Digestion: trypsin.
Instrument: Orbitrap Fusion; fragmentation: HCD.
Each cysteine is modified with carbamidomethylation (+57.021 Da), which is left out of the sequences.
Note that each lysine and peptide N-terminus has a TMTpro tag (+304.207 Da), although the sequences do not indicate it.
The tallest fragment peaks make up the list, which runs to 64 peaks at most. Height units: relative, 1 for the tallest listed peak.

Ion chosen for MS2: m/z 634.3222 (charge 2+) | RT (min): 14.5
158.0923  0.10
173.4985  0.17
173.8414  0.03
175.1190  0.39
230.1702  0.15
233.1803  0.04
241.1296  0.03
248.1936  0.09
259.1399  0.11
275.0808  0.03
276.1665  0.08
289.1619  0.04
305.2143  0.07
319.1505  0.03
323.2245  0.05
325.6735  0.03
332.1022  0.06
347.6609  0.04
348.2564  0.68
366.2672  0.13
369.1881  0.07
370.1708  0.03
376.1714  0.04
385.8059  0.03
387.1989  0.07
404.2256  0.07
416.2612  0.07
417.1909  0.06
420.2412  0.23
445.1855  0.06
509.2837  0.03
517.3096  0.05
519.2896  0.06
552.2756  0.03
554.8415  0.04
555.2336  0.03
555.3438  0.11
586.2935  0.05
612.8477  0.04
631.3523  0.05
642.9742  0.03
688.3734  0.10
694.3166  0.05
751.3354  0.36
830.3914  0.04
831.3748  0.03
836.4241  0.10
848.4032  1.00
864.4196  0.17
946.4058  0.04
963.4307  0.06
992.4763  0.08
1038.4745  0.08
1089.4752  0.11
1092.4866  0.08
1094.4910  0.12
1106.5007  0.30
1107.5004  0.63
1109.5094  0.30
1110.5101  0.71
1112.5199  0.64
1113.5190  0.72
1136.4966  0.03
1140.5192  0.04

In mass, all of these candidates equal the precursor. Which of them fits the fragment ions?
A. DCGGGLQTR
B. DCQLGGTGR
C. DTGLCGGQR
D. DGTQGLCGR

Answer: A (DCGGGLQTR).

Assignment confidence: secure, 99%
Fragment annotation: y1 (175.1190) | y2 (276.1665) | y3 (404.2256) | y4 (517.3096) | y6 (631.3523) | y7 (688.3734) | y8 (848.4032) | b1 (420.2412) | b4 (694.3166) | b5 (751.3354) | b6 (864.4196) | b7 (992.4763) | y1-NH3 (158.0923) | y2-NH3 (259.1399) | y3-NH3 (387.1989) | y8-H2O (830.3914) | y8-NH3 (831.3748) | a2 (552.2756) | a6 (836.4241) | internal CGG (275.0808) | internal CGGG (332.1022) | tag ion (305.2143)